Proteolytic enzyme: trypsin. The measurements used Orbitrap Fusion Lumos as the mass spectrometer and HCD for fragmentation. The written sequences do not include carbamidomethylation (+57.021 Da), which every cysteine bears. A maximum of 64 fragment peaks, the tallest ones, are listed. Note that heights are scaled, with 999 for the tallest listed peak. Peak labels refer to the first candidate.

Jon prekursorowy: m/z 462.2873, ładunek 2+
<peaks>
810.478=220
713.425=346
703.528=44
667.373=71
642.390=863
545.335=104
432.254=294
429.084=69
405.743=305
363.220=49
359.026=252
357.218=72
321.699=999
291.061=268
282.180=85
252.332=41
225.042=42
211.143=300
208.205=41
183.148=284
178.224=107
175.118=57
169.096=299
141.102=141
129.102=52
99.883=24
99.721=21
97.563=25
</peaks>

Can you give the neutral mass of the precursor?
It comes to 922.560 Da, via (m/z − 1.00728) × 2.

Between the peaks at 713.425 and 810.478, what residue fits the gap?
Measured gap 97.053 versus residue mass 97.053: a match to proline (P).

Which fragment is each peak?
ion	m/z
y1 +R	175.118
y4 +GLS	432.254
y5 +I	545.335
y6 +P	642.390
y6^2+	321.699
y7 +A	713.425
y7^2+	357.218
y8 +P	810.478
y8^2+	405.743
b2 +IP	211.143
b3 +A	282.180
a2	183.148
internal PA-CO	141.102
internal PA	169.096

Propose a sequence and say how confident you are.
IPAPIGLSR
Confidence in the match: 99%
Lower-ranked matches: none

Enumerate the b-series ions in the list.
b2 and b3.

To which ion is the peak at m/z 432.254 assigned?
m/z 432.254 = y4; the last 4 residues (GLSR), charge 1+.